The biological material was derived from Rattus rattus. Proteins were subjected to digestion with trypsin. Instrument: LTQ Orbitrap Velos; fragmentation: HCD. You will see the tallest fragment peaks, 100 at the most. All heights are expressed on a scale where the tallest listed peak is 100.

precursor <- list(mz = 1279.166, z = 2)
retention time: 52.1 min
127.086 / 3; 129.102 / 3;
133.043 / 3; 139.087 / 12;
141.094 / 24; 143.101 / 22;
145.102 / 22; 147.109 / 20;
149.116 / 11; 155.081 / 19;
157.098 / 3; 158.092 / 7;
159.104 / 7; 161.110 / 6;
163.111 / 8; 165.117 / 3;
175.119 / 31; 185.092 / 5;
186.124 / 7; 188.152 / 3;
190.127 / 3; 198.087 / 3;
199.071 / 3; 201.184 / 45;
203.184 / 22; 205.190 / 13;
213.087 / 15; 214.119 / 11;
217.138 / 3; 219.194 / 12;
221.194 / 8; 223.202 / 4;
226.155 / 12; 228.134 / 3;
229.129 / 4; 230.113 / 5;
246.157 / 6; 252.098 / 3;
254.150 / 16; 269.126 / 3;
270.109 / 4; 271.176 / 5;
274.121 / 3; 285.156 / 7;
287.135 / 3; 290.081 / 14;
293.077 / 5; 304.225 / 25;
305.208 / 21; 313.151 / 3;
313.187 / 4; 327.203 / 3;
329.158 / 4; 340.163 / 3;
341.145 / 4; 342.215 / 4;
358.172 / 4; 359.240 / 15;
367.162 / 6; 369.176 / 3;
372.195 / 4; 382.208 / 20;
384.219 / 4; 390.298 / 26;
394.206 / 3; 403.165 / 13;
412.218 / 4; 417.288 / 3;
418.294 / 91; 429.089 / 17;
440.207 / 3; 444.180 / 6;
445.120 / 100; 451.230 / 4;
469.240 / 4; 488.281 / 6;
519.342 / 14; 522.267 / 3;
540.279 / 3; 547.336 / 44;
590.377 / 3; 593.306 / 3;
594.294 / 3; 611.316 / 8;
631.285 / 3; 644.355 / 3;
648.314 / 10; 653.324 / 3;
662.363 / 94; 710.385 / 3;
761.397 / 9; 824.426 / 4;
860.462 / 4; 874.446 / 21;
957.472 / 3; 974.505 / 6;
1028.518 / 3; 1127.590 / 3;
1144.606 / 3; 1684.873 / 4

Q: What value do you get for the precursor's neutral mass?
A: Neutral mass = 2 × (m/z − 1.00728) = 2556.317 Da.

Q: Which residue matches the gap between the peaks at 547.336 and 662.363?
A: With a residue mass of 115.027, aspartate (D) matches the gap of 115.027.

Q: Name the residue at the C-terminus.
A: R, arginine.

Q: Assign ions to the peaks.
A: {"175.12": "y1", "246.16": "y2", "359.24": "y3", "488.28": "y4", "648.31": "y5", "761.40": "y6", "860.46": "y7", "974.51": "y8", "1144.61": "y10", "418.29": "b1", "547.34": "b2", "662.36": "b3", "874.45": "b5", "1028.52": "b7", "1127.59": "b8", "158.09": "y1-17", "229.13": "y2-17", "342.22": "y3-17", "631.29": "y5-17", "957.47": "y8-17", "644.36": "b3-18", "390.30": "a1", "519.34": "a2", "230.11": "internal SAA", "254.15": "internal PGV", "269.13": "internal QSA-18", "270.11": "internal DPG", "285.16": "internal GVQ", "287.14": "internal QSA", "313.19": "internal VNV", "327.20": "internal NVI", "358.17": "internal QSAA", "367.16": "internal PDPG", "369.18": "internal DPGV", "382.21": "internal PGVQ", "384.22": "internal AVNV", "403.17": "internal IC(+57.02)E", "469.24": "internal PGVQS", "540.28": "internal PGVQSA", "594.29": "internal PDPGVQ", "133.04": "immonium C(cam)", "305.21": "cleaved tag"}

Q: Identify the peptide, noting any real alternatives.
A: (+304.21)-LEDPDPGVQSAAVNVIC(+57.02)ELAR (confidence 99%)

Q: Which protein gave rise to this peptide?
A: AP-3 complex subunit delta-1 (Ap3d1, F7F0K5, Rattus norvegicus), residues 192 to 212.

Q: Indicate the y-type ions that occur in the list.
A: y1, y2, y3, y4, y5, y6, y7, y8 and y10.

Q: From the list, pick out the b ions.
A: b1, b2, b3, b5, b7 and b8.